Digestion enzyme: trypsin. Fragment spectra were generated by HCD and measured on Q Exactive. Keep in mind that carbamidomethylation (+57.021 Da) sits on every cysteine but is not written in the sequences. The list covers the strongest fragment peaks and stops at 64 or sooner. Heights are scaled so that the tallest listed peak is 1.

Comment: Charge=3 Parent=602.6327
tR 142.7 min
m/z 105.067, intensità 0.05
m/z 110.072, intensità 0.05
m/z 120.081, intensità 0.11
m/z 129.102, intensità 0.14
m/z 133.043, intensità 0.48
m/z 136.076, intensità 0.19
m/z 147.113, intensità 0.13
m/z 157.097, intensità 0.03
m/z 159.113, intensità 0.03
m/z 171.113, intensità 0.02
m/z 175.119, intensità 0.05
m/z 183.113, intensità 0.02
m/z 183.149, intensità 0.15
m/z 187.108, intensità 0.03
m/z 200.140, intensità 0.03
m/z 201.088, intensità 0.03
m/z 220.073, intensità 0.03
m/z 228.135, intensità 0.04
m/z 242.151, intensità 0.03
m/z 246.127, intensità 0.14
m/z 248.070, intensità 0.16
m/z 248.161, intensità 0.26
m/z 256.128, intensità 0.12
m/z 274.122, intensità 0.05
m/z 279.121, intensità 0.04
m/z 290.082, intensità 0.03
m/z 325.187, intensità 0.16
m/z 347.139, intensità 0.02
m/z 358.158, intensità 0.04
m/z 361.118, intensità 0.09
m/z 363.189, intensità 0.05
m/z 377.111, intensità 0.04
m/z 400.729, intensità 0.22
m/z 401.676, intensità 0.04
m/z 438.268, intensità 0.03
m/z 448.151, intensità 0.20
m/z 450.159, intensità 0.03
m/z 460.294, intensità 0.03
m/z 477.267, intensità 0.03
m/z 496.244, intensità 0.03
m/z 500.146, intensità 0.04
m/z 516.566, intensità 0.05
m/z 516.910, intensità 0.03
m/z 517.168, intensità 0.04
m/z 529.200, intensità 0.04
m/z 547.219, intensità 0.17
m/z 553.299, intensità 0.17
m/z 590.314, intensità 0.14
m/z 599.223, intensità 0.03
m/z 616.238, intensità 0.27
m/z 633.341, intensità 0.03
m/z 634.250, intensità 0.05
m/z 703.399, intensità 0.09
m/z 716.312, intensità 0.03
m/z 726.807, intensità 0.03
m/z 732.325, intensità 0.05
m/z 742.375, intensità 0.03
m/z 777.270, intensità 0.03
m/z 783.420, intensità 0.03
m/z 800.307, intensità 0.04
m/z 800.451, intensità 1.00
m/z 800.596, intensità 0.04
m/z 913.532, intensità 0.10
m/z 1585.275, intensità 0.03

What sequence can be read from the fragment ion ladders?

The precursor sits at m/z 602.6327 with charge 3+, so the neutral mass is 1804.876 Da.

From the C-terminus, the y series, with water plus one proton (19.018) as its origin:
y1 147.113: +128.095 = K
y2 248.161: +101.048 = T
y3 363.189: +115.028 = D
y5 590.314: +227.125 = tentatively A + R, or L/I + N, or Q + V, order unknown
y6 703.399: +113.085 = L/I
y7 800.451: +97.052 = P
y8 913.532: +113.081 = L/I
The gap from the last y ion to the whole peptide (MH+) is 892.35, which corresponds to a gap of unknown composition

The b series goes from the N-terminus, and its starting value is a proton (1.007):
b2 248.070: +247.063 = tentatively C(+57.02) + S, order unknown
b3 377.111: +129.041 = E
b4 448.151: +71.040 = A
b5 547.219: +99.068 = V
b6 634.250: +87.031 = S

Between the cleavages of b 634.250 and y 913.532, by the precursor mass: 259.11 = tentatively C(+57.02) + V, or M + Q, order unknown

The steps fix [gap 247.063]EAVS[gap 259.11]LPL[gap 227.125]DTK, where a mass stands for residues that they leave open. Read L as L or I.

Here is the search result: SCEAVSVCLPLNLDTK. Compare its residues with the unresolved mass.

SC(+57.02) accounts for the 247.063 gap (calc. 247.063).
VC(+57.02) accounts for the 259.11 gap (calc. 259.099).
NL accounts for the 227.125 gap (calc. 227.127).
Calculated mass 1804.870 Da; observed 1804.876 Da.

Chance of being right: 0.99
Ion assignments:
y1 147.113
y2 248.161
y3 363.189
y5 590.314
y6 703.399
y7 800.451
y7++ 400.729
y8 913.532
b2 248.070
b3 377.111
b4 448.151
b5 547.219
b6 634.250
y1-H2O 129.102
y7-NH3 783.420
b6-H2O 616.238
a2 220.073
int VS-CO 159.113
int AV 171.113
int VS 187.108
int LN-CO 200.140
int EA 201.088
int LN 228.135
int CL-CO 246.127
int CL 274.122
int CE 290.082
int PLN 325.187
int SVC 347.139
int CEA 361.118
int LPLN 438.268
int PLNLD 553.299
imm. C(cam) 133.043